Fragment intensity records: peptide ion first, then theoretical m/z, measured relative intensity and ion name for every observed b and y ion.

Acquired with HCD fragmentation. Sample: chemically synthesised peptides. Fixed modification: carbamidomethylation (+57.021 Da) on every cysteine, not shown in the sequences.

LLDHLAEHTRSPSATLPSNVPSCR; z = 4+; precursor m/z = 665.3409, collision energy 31
```
175.119; 8 y1
227.175; 1 b2
240.134; 2 b4^2+
260.121; 15 y4^2+
309.655; 3 y5^2+
422.182; 6 y3
458.719; 24 y8^2+
479.261; 4 b4
515.261; 1 y9^2+
519.234; 100 y4
543.950; 6 b15^3+
592.345; 4 b5
613.995; 3 b17^3+
618.303; 8 y5
637.336; 4 b11^2+
644.819; 3 y12^2+
693.346; 4 y13^2+
714.043; 4 b20^3+
729.378; 4 b13^2+
732.346; 12 y6
764.897; 10 b14^2+
811.396; 2 y22^3+
814.912; 3 y15^2+
815.421; 32 b15^2+
819.378; 11 y7
871.963; 30 b16^2+
916.431; 22 y8
920.489; 2 b17^2+
1021.027; 12 b19^2+
```

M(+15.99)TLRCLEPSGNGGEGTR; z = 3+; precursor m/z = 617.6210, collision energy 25
```
175.119; 1 y1
249.090; 3 b2
276.167; 1 y2
288.640; 1 y6^2+
333.188; 4 y3
339.657; 4 b5^2+
345.662; 1 y7^2+
362.174; 1 b3
374.173; 1 y8^2+
396.199; 7 b6^2+
417.689; 1 y9^2+
460.720; 35 b7^2+
462.231; 1 y4
466.215; 100 y10^2+
509.246; 4 b8^2+
518.276; 1 b4
519.252; 4 y5
530.736; 2 y11^2+
552.762; 2 b9^2+
576.274; 12 y6
581.273; 1 b10^2+
638.295; 1 b11^2+
666.805; 1 b12^2+
667.294; 1 y13^2+
678.306; 4 b5
690.317; 6 y7
745.344; 2 y14^2+
747.338; 14 y8
791.390; 12 b6
801.886; 4 y15^2+
834.370; 11 y9
852.410; 1 y16^2+
920.433; 55 b7
931.423; 52 y10
1060.465; 3 y11
1104.518; 1 b9
1161.539; 1 b10
```

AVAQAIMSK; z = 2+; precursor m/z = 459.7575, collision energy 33
```
147.113; 43 y1
171.113; 66 b2
234.145; 39 y2
242.150; 9 b3
365.185; 55 y3
370.208; 3 b4
441.246; 2 b5
478.269; 22 y4
549.307; 54 y5
677.365; 23 y6
748.402; 100 y7
847.471; 3 y8
```

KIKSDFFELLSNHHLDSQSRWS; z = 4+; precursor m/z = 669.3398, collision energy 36
```
106.050; 9 y1
242.186; 18 b2
286.674; 5 b5^2+
292.129; 8 y2
332.164; 3 y5^2+
360.208; 14 b6^2+
370.206; 4 b9^3+
370.281; 7 b3
433.742; 11 b7^2+
457.313; 3 b4
485.224; 2 y12^3+
498.263; 22 b8^2+
522.918; 9 y13^3+
535.262; 21 y4
554.805; 9 b9^2+
558.265; 37 y9^2+
560.613; 5 y14^3+
572.340; 13 b5
626.794; 42 y10^2+
642.335; 5 b16^3+
663.321; 12 y5
683.816; 20 y11^2+
727.332; 93 y12^2+
750.353; 70 y6
780.414; 3 b13^2+
783.874; 100 y13^2+
811.724; 7 y20^3+
840.416; 64 y14^2+
865.380; 48 y7
866.477; 9 b7
904.937; 24 y15^2+
978.464; 63 y8
978.472; 63 y16^2+
995.520; 26 b8
1108.604; 10 b9
1115.523; 39 y9
1252.582; 3 y10
```

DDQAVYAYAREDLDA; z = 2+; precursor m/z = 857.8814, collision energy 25
```
205.082; 9 y2
231.061; 4 b2
318.166; 2 y3
359.120; 33 b3
430.157; 82 b4
529.225; 35 b5
692.289; 7 b6
699.302; 2 b12^2+
718.337; 13 y6
763.326; 9 b7
789.374; 17 y7
926.389; 4 b8
952.437; 30 y8
1023.474; 38 y9
1153.527; 3 b10
1186.537; 100 y10
1282.570; 3 b11
1285.606; 23 y11
1356.643; 11 y12
1397.597; 7 b12
1510.681; 3 b13
```

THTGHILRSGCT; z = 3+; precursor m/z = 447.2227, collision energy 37
```
120.066; 42 y1
239.114; 100 b2
267.625; 12 b5^2+
280.096; 7 y2
324.167; 3 b6^2+
340.162; 13 b3
397.183; 10 b4
500.753; 5 y9^2+
534.242; 26 b5
551.277; 2 y10^2+
580.251; 28 y5
647.326; 9 b6
693.335; 93 y6
760.410; 1 b7
806.419; 51 y7
943.478; 2 y8
1000.499; 7 y9
1101.547; 2 y10
```